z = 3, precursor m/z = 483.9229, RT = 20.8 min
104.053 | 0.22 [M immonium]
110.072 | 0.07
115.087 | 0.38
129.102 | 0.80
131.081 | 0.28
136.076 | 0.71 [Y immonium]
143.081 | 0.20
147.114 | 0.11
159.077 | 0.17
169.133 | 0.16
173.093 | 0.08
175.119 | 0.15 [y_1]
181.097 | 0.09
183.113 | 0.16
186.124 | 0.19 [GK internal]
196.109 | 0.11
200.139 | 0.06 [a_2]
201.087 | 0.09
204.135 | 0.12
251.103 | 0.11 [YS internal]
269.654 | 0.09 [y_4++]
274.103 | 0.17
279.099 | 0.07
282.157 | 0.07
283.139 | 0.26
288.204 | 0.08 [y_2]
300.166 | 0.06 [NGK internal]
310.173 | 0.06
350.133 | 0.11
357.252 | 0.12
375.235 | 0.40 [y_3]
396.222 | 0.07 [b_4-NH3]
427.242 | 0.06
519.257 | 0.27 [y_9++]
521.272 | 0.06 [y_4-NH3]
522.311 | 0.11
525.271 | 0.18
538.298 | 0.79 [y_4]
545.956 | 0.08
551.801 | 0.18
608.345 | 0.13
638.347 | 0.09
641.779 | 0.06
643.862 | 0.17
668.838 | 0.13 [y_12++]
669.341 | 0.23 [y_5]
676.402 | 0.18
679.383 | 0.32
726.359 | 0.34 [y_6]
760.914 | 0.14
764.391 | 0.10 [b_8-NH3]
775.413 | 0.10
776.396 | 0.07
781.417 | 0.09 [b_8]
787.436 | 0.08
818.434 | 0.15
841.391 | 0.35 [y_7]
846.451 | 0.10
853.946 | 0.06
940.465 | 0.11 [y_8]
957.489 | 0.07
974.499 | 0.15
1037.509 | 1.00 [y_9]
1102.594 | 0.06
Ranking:
  LNGKPVDGMYSIR (very strong)
Mods: none | Elemental formula: C63H104N18O19S | Share of listed intensity explained: 47% | Protein: PDZ/DHR/GLGF domain protein (Amuc_0175, B2ULX5) | Neutral mass: 1448.747 Da
Probably mixed in: AASADYAALKQAHISQYK [z=4] - 143.081 [b_2] | 147.114 [y_1] | 638.347 [y_5] | 775.413 [y_6] | 846.451 [y_7] | 1102.594 [y_9]

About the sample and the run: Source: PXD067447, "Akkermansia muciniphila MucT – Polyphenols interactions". The sample was sourced from Akkermansia muciniphila ATCC BAA-835. Experimental condition: strain: MucT (ATCC BAA-835); material: cells; medium: basal medium; treatment: vehicle control; time: 12 h. Protein cleavage by trypsin. The instrument in this experiment was Orbitrap Exploris 480; ions were fragmented by HCD.